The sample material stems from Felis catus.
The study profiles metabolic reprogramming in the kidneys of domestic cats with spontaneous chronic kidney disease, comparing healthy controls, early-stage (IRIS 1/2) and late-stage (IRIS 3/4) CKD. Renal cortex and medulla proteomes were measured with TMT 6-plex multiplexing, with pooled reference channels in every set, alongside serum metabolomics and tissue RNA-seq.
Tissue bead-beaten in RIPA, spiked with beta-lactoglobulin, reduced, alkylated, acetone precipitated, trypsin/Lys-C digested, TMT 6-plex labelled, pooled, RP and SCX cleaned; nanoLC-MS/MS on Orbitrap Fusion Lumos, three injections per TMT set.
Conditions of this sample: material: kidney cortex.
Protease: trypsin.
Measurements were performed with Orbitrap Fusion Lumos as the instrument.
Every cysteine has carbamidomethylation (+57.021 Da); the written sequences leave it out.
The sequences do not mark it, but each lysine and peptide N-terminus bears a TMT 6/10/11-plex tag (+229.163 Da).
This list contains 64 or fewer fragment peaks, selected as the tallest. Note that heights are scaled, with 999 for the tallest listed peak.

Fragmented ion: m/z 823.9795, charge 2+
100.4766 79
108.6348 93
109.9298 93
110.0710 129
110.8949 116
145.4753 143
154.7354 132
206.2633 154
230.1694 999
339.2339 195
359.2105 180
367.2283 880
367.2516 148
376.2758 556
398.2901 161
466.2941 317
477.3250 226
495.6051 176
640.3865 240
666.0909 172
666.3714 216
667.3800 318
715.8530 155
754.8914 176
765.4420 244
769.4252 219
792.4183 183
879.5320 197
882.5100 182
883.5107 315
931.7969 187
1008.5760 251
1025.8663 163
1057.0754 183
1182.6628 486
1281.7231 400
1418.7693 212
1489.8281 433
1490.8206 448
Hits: {"HVAEVLEYTK": "99%"}
Mods: only the fixed ones; Error: -0.0 ppm; Matched intensity: 43%; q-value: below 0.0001; Protein match: Eukaryotic translation initiation factor 2 subunit 1 (EIF2S1, A0ABI8AB23); Protein positions: 114-123; Species: Felis catus; Precursor neutral mass: 1645.944 Da
Assigned peaks: {"110.07": "Imm-H", "230.17": "intact tag", "339.23": "a1", "367.23": "b1", "376.28": "y1", "466.29": "b2", "477.33": "y2", "640.39": "y3", "666.37": "b4", "765.44": "b5", "769.43": "y4", "882.51": "y5"}